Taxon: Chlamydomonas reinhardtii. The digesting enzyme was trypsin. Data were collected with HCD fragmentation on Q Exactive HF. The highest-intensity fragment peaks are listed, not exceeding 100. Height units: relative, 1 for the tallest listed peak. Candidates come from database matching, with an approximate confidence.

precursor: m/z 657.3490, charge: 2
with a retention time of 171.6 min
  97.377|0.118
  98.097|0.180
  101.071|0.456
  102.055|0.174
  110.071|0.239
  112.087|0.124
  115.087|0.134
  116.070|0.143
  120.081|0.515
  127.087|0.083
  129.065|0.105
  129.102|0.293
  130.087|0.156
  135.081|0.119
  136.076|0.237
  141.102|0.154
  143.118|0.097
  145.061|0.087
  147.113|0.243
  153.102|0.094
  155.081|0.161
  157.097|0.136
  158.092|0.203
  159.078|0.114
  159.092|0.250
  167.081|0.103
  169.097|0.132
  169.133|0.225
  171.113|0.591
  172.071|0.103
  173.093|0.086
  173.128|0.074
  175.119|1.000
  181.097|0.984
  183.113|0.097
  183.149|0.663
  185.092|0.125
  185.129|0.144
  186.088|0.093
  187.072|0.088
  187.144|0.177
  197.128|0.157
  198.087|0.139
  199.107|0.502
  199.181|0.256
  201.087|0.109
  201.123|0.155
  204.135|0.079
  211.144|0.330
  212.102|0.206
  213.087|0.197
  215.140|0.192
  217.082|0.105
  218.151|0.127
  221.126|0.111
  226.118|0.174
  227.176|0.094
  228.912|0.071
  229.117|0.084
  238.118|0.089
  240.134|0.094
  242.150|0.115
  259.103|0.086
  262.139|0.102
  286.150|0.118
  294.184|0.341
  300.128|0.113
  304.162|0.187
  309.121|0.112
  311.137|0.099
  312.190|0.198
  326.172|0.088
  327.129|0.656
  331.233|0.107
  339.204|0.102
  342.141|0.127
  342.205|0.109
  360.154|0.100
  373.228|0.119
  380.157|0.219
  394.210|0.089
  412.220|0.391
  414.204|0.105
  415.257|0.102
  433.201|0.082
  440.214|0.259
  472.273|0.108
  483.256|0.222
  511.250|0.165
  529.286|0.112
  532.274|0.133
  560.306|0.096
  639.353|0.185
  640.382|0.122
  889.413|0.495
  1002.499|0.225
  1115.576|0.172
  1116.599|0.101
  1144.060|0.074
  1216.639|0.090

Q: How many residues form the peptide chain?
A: It contains 11 residues.

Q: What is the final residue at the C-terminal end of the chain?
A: R (arginine).

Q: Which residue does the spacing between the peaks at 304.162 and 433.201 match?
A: The spacing of 129.039 matches glutamate (E), whose residue mass is 129.043.

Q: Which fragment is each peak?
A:
175.119 → y1+ +R
304.162 → y2+ +E
433.201 → y3+ +E
532.274 → y4+ +V
889.413 → y7+ +GNW
1002.499 → y8+ +I
1115.576 → y9+ +L
1216.639 → y10+ +T
199.107 → b2+ +PT
312.190 → b3+ +L
158.092 → y1-NH3+
286.150 → y2-H2O+
181.097 → b2-H2O+
294.184 → b3-H2O+
171.113 → a2+
102.055 → Imm-E
112.087 → Imm-R-NH3
159.092 → Imm-W

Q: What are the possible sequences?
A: PTLIGNWVEER (0.99)

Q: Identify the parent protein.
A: Uncharacterized protein (CHLRE_02g095149v5, A0A2K3E1X6), residues 18 to 28.

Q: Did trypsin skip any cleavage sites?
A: Missed sites: 0.